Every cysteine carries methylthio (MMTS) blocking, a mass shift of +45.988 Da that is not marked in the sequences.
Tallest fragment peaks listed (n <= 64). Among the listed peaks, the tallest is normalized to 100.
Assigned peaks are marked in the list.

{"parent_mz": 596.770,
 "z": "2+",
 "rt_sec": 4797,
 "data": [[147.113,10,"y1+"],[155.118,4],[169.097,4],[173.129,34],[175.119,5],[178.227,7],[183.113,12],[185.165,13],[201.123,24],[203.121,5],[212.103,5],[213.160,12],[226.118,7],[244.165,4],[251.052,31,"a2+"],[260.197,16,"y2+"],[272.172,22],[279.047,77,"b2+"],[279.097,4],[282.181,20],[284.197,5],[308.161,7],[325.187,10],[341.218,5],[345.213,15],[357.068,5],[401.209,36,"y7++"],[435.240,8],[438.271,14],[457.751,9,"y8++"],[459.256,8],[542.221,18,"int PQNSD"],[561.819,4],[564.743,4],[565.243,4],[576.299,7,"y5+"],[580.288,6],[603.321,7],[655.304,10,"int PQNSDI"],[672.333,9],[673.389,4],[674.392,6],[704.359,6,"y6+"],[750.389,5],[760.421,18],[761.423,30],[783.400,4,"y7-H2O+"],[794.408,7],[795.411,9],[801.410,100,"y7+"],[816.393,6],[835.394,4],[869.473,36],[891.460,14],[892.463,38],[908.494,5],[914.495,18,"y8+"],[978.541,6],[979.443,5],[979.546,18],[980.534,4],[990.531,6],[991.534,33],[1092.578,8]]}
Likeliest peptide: CELPQNSDIK, 0.99
Theoretical neutral mass: 1191.5264 Da
Share of listed intensity explained: 38%
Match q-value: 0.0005
Source protein: E3 SUMO-protein ligase RanBP2 (Ranbp2, Q9ERU9)
Location: 2415-2424
Neutral mass: 1191.525 Da
Probably mixed in: VTVMSTINPTK (2+), giving b2+ 201.123, y3+ 345.213, y4+ 459.256, y6+ 673.389, y7+ 760.421, y8+ 891.460, y9+ 990.531

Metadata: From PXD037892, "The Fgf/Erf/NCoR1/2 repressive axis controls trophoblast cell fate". The biological material was derived from Mus musculus. Sample details: strain: TSGFP trophoblast stem cell line; material: trophoblast stem cells; genotype: Tbl1x-3xFlag overexpression; treatment: PD0325901; dose: 3 µM; extract: anti-FLAG co-immunoprecipitation of nuclear extract, on-bead digest; method: Orbitrap Fusion Lumos. Proteins were digested with trypsin. Peptides were fragmented with HCD.